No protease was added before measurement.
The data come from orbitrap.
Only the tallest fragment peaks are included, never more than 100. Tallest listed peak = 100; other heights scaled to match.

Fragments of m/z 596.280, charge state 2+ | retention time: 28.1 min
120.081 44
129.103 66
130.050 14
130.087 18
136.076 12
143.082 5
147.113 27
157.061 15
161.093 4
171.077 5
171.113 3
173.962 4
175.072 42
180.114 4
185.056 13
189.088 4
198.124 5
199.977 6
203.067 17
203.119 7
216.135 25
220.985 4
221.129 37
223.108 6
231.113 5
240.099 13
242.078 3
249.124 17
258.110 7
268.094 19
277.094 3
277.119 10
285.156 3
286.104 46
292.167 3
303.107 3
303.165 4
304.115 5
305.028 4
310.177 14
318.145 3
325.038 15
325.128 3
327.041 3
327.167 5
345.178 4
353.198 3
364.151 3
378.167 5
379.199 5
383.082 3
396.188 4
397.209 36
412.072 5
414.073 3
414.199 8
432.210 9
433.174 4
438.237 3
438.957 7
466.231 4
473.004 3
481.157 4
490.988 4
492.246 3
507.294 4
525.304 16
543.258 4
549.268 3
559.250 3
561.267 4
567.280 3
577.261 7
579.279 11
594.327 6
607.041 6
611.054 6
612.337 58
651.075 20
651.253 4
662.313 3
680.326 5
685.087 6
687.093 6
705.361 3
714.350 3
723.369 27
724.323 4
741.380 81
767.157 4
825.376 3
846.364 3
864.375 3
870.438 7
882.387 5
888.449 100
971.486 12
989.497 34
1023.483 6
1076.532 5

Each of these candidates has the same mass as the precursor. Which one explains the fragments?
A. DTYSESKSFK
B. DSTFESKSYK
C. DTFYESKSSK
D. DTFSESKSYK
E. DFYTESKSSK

B. Matched b and y ions stand at 2 for A, 12 for B, 3 for C, 9 for D and 2 for E.

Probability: 0.99
Labelled peaks: y1 = 147.113; y2 = 310.177; y3 = 397.209; y4 = 525.304; y5 = 612.337; y6 = 741.380; y7 = 888.449; y8 = 989.497; y9 = 1076.532; b2 = 203.067; b3 = 304.115; b8 = 882.387; y1-H2O = 129.103; y1-NH3 = 130.087; y2-H2O = 292.167; y3-H2O = 379.199; y4-H2O = 507.294; y5-H2O = 594.327; y6-H2O = 723.369; y7-H2O = 870.438; y8-H2O = 971.486; b2-H2O = 185.056; b3-H2O = 286.104; b4-H2O = 433.174; b8-H2O = 864.375; a2 = 175.072; int(ST-CO) = 161.093; int(ST-H2O) = 171.077; int(ST) = 189.088; int(SK-H2O) = 198.124; int(SK) = 216.135; int(TF-CO) = 221.129; int(TF-H2O) = 231.113; int(TF) = 249.124; int(FE) = 277.119; int(SKS-H2O) = 285.156; int(SKS) = 303.165; int(ESK-H2O) = 327.167; int(ESK) = 345.178; int(FES) = 364.151; int(TFE) = 378.167; int(ESKS) = 432.210; int(SKSY) = 466.231; int(FESK) = 492.246; imm(F) = 120.081; imm(Y) = 136.076